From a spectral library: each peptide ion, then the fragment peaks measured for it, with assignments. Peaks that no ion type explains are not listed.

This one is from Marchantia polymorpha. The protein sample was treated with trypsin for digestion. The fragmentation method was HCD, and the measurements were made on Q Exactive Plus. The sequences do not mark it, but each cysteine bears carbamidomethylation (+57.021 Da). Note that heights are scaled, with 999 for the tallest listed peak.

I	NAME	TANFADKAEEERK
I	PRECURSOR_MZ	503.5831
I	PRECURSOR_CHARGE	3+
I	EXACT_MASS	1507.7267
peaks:
pico 102.0552 intens. 178 = imm E; pico 120.0806 intens. 181 = imm F; pico 129.1022 intens. 684 = y1-H2O; pico 130.0863 intens. 92 = y1-NH3; pico 145.0969 intens. 999 = a2
pico 147.1126 intens. 197 = y1; pico 173.0920 intens. 404 = b2; pico 432.2552 intens. 95 = y3; pico 445.2388 intens. 96 = y7++; pico 538.2735 intens. 292 = y9++
pico 561.2985 intens. 88 = y4; pico 611.8057 intens. 415 = y10++; pico 660.3130 intens. 180 = y11-NH3++; pico 668.8270 intens. 629 = y11++; pico 690.3403 intens. 159 = y5
pico 704.3445 intens. 176 = y12++; pico 761.3785 intens. 302 = y6; pico 889.4635 intens. 91 = y7; pico 1004.4951 intens. 101 = y8
$$$$
Confidence: secure

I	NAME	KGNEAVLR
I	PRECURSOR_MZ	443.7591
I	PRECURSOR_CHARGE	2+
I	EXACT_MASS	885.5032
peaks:
pico 101.1078 intens. 78 = a1; pico 158.0922 intens. 41 = y1-NH3; pico 169.0968 intens. 43 = b2-NH3; pico 175.1191 intens. 288 = y1; pico 186.1239 intens. 63 = b2
pico 271.1765 intens. 42 = y2-NH3; pico 283.1401 intens. 50 = b3-NH3; pico 288.2023 intens. 41 = y2; pico 387.2733 intens. 50 = y3; pico 435.2457 intens. 489 = p-NH3++
pico 458.3098 intens. 206 = y4; pico 587.3494 intens. 113 = y5; pico 599.3119 intens. 45 = b6; pico 684.3723 intens. 41 = y6-NH3; pico 701.3929 intens. 229 = y6
pico 741.3908 intens. 42 = y7-NH3; pico 758.4152 intens. 999 = y7
$$$$
Confidence: secure

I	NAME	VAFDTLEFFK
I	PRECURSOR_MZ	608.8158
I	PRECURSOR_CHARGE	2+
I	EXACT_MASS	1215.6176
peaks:
pico 102.0551 intens. 48 = imm E; pico 120.0806 intens. 999 = imm F; pico 129.1016 intens. 119 = y1-H2O; pico 130.0858 intens. 78 = y1-NH3; pico 143.1174 intens. 726 = a2
pico 147.1123 intens. 144 = y1; pico 171.1121 intens. 505 = b2; pico 187.1426 intens. 60 = internal TL-CO; pico 197.1276 intens. 73 = internal TL-H2O; pico 215.1385 intens. 85 = internal TL
pico 235.1062 intens. 71 = internal FD-CO; pico 243.1332 intens. 77 = internal LE; pico 263.1015 intens. 98 = internal FD; pico 277.1168 intens. 36 = internal EF; pico 294.1808 intens. 134 = y2
pico 334.1376 intens. 50 = internal AFD; pico 344.1825 intens. 37 = internal TLE; pico 364.1500 intens. 75 = internal FDT; pico 390.2034 intens. 34 = internal LEF; pico 441.2483 intens. 191 = y3
pico 523.7560 intens. 39 = y8++; pico 570.2874 intens. 164 = y4; pico 683.3727 intens. 88 = y5; pico 784.4208 intens. 245 = y6; pico 899.4490 intens. 313 = y7
pico 1046.5125 intens. 418 = y8; pico 1117.5580 intens. 209 = y9
$$$$
Confidence: secure

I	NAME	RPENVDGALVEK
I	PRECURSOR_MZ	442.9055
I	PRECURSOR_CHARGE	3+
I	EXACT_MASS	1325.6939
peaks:
pico 101.0713 intens. 92 = internal GA-CO; pico 102.0552 intens. 55 = imm E; pico 112.0873 intens. 67 = imm R-NH3; pico 129.0659 intens. 51 = internal GA; pico 129.1022 intens. 706 = y1-H2O
pico 129.1116 intens. 44 = a1; pico 130.0865 intens. 133 = y1-NH3; pico 147.1125 intens. 304 = y1; pico 157.1334 intens. 125 = internal AL-CO; pico 173.0557 intens. 45 = internal DG
pico 185.1288 intens. 99 = internal AL; pico 185.1649 intens. 85 = internal LV-CO; pico 213.1595 intens. 65 = internal LV; pico 242.1492 intens. 114 = internal GAL; pico 244.0922 intens. 128 = internal EN
pico 249.1256 intens. 40 = b4++; pico 254.1607 intens. 254 = b2; pico 258.1440 intens. 209 = y2-H2O; pico 276.1528 intens. 293 = y2; pico 357.1752 intens. 84 = internal DGAL
pico 357.2134 intens. 143 = y3-H2O; pico 375.2229 intens. 290 = y3; pico 383.2028 intens. 228 = b3; pico 469.2525 intens. 122 = a4; pico 488.3095 intens. 225 = y4
pico 497.2458 intens. 999 = b4; pico 568.3213 intens. 115 = a5; pico 596.3122 intens. 130 = b5; pico 616.3649 intens. 270 = y6; pico 713.3870 intens. 95 = y7-H2O
pico 731.3904 intens. 248 = y7; pico 768.3570 intens. 74 = b7; pico 821.3835 intens. 45 = b8-H2O; pico 839.3945 intens. 50 = b8
$$$$
Confidence: secure